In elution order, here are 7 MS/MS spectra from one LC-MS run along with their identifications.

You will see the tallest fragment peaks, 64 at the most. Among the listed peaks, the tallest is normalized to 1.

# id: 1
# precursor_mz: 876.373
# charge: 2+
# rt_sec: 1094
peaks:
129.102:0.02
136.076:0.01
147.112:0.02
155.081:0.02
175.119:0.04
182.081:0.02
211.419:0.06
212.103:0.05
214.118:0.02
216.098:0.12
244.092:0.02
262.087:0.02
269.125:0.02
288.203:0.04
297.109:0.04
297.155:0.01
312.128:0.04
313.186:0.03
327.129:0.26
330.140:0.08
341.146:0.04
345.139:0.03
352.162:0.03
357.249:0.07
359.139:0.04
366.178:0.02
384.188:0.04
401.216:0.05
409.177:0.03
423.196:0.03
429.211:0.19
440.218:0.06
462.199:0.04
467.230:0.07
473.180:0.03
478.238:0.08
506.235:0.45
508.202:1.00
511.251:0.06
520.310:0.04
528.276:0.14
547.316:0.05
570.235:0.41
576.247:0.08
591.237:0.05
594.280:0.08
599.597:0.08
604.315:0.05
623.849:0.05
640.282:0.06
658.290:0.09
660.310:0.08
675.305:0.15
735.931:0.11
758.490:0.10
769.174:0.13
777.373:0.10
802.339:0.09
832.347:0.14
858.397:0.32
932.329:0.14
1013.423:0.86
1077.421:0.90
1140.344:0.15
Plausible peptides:
1. NTNVVM(+15.99)PGGPGGM(+15.99)PGGDY [0.90]
Modifications: oxidation on M6 and oxidation on M13 | Calculated mass: 1750.7291 Da | Matched intensity: 56%
Ions assigned:
- imm. Y, 136.076
- y1, 182.081
- int. PGG, 212.103
- b2, 216.098
- int. GGM(+15.99), 262.087
- int. GGPG, 269.125
- y2, 297.109
- b3-H2O, 312.128
- int. NVV, 313.186
- int. PGGD, 327.129
- b3, 330.140
- int. M(+15.99)PGG, 359.139
- int. PGGPG, 366.178
- a4, 401.216
- int. PGGPGG, 423.196
- b4, 429.211
- y5, 508.202
- b5-NH3, 511.251
- b5, 528.276
- y6-CH4SO, 591.237
- b6-NH3, 658.290
- b6, 675.305
- y9-CH4SO, 802.339
- y12-CH4SO, 1013.423
- y12, 1077.421

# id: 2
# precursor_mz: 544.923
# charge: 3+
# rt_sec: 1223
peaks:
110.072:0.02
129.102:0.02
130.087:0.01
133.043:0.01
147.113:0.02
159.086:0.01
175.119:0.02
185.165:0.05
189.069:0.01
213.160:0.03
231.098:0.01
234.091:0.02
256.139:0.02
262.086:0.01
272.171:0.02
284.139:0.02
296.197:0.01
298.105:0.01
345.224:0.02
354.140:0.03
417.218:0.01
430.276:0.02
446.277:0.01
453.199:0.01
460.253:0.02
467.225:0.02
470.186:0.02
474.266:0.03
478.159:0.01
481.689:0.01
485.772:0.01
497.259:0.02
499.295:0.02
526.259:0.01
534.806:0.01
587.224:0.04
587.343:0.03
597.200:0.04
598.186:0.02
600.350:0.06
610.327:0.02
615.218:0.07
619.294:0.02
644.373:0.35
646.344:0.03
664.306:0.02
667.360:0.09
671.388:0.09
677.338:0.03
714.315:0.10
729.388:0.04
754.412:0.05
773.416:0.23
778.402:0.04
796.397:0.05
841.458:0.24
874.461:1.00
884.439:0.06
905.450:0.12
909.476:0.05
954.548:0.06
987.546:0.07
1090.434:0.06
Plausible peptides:
1. C(+57.02)TTDHISM(+15.99)AGPWLK [0.99]
Modifications: carbamidomethylation on C1 and oxidation on M8 | Calculated mass: 1631.7436 Da | Matched intensity: 25%
Ions assigned:
- imm. H, 110.072
- y1-H2O, 129.102
- y1-NH3, 130.087
- a1, 133.043
- y1, 147.113
- a2, 234.091
- b2, 262.086
- y4++, 272.171
- y3, 446.277
- b4, 478.159
- b8++, 481.689
- a5, 587.224
- b5-H2O, 597.200
- y5, 600.350
- b5, 615.218
- y6, 671.388
- y12-H2O++, 677.338
- y8-CH4SO, 841.458
- y8, 905.450
- b10, 1090.434

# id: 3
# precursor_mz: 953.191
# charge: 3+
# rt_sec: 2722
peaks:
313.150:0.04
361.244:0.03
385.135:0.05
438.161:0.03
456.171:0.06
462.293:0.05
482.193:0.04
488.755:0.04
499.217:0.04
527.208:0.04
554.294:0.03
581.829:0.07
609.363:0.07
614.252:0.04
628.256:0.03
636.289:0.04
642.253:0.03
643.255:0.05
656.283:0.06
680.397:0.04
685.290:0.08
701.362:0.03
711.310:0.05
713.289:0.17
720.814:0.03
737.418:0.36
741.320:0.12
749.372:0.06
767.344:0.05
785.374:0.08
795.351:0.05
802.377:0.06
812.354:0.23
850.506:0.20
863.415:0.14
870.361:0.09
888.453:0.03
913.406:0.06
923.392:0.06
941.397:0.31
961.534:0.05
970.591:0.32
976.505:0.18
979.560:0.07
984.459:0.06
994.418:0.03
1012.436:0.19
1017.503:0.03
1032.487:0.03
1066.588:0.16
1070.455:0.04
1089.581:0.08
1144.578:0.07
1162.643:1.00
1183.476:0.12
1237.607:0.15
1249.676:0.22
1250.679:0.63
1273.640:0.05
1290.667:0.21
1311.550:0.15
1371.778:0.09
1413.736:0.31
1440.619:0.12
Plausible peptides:
1. HC(+57.02)PGAILNIISNPVNSTVPIAAETLKK [0.90]
Modifications: carbamidomethylation on C2 | Calculated mass: 2856.5531 Da | Matched intensity: 16%
Ions assigned:
- b9++, 488.755
- b6, 636.289
- b7, 749.372
- b8, 863.415
- y9, 970.591
- b9, 976.505
- b10, 1089.581
- b12-NH3, 1273.640
- b12, 1290.667
- y13, 1371.778

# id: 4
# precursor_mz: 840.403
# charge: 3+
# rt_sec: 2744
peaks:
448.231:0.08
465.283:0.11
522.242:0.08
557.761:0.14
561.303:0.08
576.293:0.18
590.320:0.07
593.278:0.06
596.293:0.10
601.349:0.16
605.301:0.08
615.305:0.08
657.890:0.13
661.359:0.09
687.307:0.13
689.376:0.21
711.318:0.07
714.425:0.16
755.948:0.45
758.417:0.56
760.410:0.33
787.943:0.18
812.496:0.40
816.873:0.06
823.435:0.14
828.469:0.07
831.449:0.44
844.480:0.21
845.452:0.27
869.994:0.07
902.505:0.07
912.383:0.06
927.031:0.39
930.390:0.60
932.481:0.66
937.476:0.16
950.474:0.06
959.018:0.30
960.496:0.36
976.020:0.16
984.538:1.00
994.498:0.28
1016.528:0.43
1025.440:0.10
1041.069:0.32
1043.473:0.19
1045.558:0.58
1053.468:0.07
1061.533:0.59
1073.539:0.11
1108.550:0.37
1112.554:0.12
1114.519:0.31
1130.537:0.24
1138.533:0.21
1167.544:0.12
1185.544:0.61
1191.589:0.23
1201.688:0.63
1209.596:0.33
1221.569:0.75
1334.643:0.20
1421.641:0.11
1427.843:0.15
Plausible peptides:
1. ETHGYVGADLAALC(+57.02)TEAALQC(+57.02)IR [0.99]
Modifications: carbamidomethylation on C14 and carbamidomethylation on C21 | Calculated mass: 2518.1944 Da | Matched intensity: 34%
Ions assigned:
- y3, 448.231
- b10++, 522.242
- b11++, 557.761
- y4, 576.293
- b12++, 593.278
- b6, 687.307
- y5, 689.376
- y6, 760.410
- y7, 831.449
- b9-H2O, 912.383
- b9, 930.390
- y8, 960.496
- b10, 1043.473
- y9, 1061.533
- b11, 1114.519
- b12-H2O, 1167.544
- b12, 1185.544
- y10, 1221.569
- y11, 1334.643

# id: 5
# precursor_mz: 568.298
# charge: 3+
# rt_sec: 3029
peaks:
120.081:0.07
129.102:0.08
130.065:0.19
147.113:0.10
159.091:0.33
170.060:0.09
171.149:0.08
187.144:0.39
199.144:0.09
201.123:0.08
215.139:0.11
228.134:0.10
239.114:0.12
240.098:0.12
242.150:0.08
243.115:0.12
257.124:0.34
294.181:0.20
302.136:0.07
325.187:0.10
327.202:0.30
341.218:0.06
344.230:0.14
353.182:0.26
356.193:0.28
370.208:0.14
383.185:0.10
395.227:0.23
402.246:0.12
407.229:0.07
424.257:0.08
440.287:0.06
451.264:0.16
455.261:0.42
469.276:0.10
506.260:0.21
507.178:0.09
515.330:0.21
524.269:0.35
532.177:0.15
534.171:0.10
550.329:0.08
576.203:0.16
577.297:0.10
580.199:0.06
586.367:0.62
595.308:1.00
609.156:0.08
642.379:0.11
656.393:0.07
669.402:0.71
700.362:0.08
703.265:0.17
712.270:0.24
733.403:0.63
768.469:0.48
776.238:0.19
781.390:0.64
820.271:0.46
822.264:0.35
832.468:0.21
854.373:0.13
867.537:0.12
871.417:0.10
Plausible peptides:
1. AGNASLEEVVM(+15.99)AINLR [0.90]
Modifications: oxidation on M11 | Calculated mass: 1701.8720 Da | Matched intensity: 25%
Ions assigned:
- int. INL, 341.218
- y3, 402.246
- y4, 515.330
- y5, 586.367
- y6-CH4SO, 669.402
- y6, 733.403
- y7-CH4SO, 768.469
- y7, 832.468
- y8-CH4SO, 867.537
- b9, 871.417

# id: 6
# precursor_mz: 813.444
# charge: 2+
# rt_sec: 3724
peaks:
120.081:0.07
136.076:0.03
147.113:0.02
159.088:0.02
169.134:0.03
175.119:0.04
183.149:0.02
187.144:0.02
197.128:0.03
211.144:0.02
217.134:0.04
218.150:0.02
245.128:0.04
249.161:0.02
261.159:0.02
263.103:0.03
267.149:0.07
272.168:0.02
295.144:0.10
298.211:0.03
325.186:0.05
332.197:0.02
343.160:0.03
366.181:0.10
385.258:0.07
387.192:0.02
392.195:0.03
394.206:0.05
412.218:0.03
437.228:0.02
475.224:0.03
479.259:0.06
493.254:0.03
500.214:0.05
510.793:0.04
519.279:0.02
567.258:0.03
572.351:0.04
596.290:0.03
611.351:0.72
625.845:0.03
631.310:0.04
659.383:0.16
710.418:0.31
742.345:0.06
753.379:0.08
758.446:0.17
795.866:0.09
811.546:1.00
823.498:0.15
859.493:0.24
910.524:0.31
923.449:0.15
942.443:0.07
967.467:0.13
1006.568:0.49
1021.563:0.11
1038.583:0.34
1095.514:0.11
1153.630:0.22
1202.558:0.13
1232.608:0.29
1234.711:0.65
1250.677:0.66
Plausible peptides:
1. FDIPFFTVSGIQVR [0.90]
Modifications: none | Calculated mass: 1624.8613 Da | Matched intensity: 27%
Ions assigned:
- imm. F, 120.081
- y1, 175.119
- b2, 263.103
- int. PFF, 392.195
- y5, 572.351
- y11++, 625.845
- y6, 659.383
- y7, 758.446
- y8, 859.493
- y9, 1006.568
- y10, 1153.630
- y11, 1250.677

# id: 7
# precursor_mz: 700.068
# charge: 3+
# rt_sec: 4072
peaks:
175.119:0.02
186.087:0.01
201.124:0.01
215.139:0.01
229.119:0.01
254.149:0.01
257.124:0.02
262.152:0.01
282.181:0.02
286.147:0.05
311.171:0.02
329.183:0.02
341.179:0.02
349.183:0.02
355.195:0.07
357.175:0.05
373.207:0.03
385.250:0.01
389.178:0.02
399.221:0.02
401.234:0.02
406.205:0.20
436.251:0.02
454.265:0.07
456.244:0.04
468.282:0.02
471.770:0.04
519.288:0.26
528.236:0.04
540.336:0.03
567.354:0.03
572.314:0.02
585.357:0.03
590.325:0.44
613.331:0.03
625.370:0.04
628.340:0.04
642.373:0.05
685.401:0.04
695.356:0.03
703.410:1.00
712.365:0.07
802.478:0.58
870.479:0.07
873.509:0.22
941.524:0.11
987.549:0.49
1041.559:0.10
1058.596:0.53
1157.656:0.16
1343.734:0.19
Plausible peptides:
1. VSITAIGIDAVANAVLAIGSSR [0.99]
Modifications: none | Calculated mass: 2097.1794 Da | Matched intensity: 89%
Ions assigned:
- y1, 175.119
- int. AN, 186.087
- int. SI, 201.124
- int. IT, 215.139
- int. ID, 229.119
- int. ANA, 257.124
- y2, 262.152
- b3-H2O, 282.181
- int. AIGS, 329.183
- y3, 349.183
- int. GIDA, 357.175
- int. SITA, 373.207
- y4-NH3, 389.178
- int. IGID, 399.221
- b4, 401.234
- y4, 406.205
- b5-H2O, 454.265
- y5, 519.288
- b6-H2O, 567.354
- y6-H2O, 572.314
- b6, 585.357
- y6, 590.325
- b7, 642.373
- y7-H2O, 685.401
- y7, 703.410
- y8, 802.478
- b9, 870.479
- y9, 873.509
- b10, 941.524
- y10, 987.549
- y11-NH3, 1041.559
- y11, 1058.596
- y12, 1157.656
- y14, 1343.734

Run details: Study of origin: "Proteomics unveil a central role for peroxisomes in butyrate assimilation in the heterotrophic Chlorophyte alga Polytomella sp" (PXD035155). The sample material stems from Polytomella sp. SAG 198.80. The sample: strain: SAG 198.80; material: cells; medium: HBP medium with butyrate (1 gC/L); time: exponential growth phase. Digestion was done with trypsin. The peptides were measured on Q Exactive HF.